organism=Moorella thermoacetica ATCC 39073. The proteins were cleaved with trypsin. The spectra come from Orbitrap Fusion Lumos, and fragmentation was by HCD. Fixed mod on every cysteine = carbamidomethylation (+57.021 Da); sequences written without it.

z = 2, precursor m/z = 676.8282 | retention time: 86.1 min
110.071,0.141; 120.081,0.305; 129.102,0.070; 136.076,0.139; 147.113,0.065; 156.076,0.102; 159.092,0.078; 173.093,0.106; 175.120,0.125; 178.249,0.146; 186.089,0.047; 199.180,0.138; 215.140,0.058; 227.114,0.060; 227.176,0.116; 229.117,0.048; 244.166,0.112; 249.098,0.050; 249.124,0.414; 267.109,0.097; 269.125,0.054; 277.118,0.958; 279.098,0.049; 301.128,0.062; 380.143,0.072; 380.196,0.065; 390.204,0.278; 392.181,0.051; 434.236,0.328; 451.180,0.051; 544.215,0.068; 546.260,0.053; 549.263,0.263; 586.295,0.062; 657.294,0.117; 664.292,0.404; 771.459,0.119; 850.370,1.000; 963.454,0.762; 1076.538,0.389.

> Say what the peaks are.
175.120 [y1 +R], 434.236 [y4 +GTT], 549.263 [y5 +D], 664.292 [y6 +D], 850.370 [y7 +W], 963.454 [y8 +L], 1076.538 [y9 +I], 277.118 [b2 +FE], 390.204 [b3 +I], 249.124 [a2], 199.180 [int. IL-CO], 227.176 [int. IL], 120.081 [F immonium], 159.092 [W immonium]

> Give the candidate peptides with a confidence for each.
  FEILWDDGTTR | 0.99